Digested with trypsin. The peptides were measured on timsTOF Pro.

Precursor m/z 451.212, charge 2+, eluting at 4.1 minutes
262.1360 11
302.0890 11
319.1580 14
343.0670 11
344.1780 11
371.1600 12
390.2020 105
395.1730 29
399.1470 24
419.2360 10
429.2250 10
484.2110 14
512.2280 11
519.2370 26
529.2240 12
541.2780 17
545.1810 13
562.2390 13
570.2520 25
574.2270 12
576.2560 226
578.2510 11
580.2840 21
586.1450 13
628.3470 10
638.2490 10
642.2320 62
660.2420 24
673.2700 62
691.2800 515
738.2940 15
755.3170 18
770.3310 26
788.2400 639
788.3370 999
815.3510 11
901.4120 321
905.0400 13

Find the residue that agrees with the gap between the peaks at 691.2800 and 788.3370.
Subtraction gives 97.0570, which matches the residue mass of proline (P) (97.0528).

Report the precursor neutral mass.
Subtract 1.00728 from the m/z and multiply the result by 2: 900.409 Da.

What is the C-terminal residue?
Lysine, symbol K.

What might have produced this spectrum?
LPDGEAGDK
Match confidence: almost certain, 99%

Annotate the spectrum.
{"262.1360": "y2+", "319.1580": "y3+", "390.2020": "y4+", "399.1470": "internal PDGE", "512.2280": "b5+", "519.2370": "y5+", "576.2560": "y6+", "673.2700": "y7-H2O+", "691.2800": "y7+", "755.3170": "b8+", "770.3310": "y8-H2O+", "788.3370": "y8+", "901.4120": "prec+"}

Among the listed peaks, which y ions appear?
y2, y3, y4, y5, y6, y7 and y8.

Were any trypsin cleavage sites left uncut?
No site was missed.